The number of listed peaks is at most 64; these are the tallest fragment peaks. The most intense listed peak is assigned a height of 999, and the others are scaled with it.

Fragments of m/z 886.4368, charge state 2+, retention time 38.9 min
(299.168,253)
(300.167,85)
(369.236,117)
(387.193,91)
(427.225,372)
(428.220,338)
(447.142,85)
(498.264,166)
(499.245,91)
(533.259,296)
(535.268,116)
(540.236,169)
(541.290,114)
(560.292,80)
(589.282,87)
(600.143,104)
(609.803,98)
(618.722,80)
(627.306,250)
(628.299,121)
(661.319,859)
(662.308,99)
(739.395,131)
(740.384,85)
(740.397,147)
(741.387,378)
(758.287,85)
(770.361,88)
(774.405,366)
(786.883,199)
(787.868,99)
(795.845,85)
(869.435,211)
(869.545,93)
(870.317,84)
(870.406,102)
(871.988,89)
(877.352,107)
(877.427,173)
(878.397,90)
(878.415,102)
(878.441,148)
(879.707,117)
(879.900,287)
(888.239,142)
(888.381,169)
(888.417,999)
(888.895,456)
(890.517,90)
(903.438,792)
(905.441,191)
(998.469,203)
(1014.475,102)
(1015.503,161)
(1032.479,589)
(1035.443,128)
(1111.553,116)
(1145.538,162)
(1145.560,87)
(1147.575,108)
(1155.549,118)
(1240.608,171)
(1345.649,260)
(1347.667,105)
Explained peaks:
ion	m/z
y(4)	533.259
y(5)	661.319
y(6)	774.405
y(7)	903.438
y(8)	1032.479
y(9)	1145.560
y(11)	1345.649
y(13)^2	786.883
b(3)	299.168
b(4)	427.225
b(5)	498.264
b(6)	627.306
b(7)	740.397
b(8)	869.435
b(9)	998.469
b(10)	1111.553
y(3)-NH3	387.193
y(8)-H2O	1014.475
prec-H2O^2	877.427
LQEQ internal	499.245
Proposed peptide: AQVQAEIEELQEQTR [confident, 99%]
Modified residues: none | Chemical formula: C73H122N22O29 | Calculated monoisotopic mass: 1770.8748 Da | Matched intensity: 45% | Observed mass: 1770.859 Da

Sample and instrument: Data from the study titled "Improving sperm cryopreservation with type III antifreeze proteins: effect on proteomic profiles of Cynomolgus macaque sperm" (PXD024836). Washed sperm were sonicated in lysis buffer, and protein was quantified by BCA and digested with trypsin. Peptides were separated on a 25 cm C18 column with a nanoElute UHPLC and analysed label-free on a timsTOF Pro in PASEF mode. Sample details: organism: Macaca fascicularis; material: sperm. Digestion was done with trypsin. Recorded on timsTOF Pro.